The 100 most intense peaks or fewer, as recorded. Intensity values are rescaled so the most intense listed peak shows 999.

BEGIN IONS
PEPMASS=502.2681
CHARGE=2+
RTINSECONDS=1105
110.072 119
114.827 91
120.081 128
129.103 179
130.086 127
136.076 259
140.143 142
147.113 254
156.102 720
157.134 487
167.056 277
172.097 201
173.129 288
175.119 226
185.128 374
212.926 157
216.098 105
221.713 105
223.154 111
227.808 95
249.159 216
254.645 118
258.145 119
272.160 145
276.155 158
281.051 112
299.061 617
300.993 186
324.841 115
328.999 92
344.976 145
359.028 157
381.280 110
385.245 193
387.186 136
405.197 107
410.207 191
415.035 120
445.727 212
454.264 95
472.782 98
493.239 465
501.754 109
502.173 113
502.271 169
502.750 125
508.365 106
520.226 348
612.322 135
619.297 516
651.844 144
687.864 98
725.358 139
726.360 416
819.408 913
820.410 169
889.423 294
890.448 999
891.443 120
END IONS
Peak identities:
| m/z | ion |
|---|---|
| 147.11 | y1 +K |
| 276.16 | y2 +E |
| 405.20 | y3 +E |
| 520.23 | y4 +D |
| 619.30 | y5 +V |
| 819.41 | y6 +K(+72.02) |
| 410.21 | y6++ |
| 890.45 | y7 +A |
| 445.73 | y7++ |
| 185.13 | b2 +IA |
| 385.25 | b3 +K(+72.02) |
| 129.10 | y1-H2O |
| 130.09 | y1-NH3 |
| 258.15 | y2-H2O |
| 387.19 | y3-H2O |
| 157.13 | a2 |
| 502.27 | precursor++ |
| 272.16 | internal AK(+72.02) |
| 820.41 | y6 M+1 |
| 891.44 | y7 M+1 |
Proposed sequence: IAK(+72.02)VDEEK (90%)
Precursor mass error: -1.7 ppm | Intensity explained: 45% | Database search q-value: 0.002 | Source protein: Myosin heavy chain, muscle isoform X5 (LOC113201709, A0A9C6XQK9) | Location: 738-745 | Cleavage: one end was not made by the enzyme | Residues whose order the peaks leave open: none

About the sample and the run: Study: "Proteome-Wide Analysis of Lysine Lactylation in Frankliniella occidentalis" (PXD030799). Sampled organism(s): Frankliniella sp. BIOUG14947-G11. Experimental condition: material: whole insect; extract: anti-lactyllysine immunoaffinity enrichment. Protein digestion was performed with trypsin. Fragmentation was carried out by HCD, with Q Exactive HF as the instrument.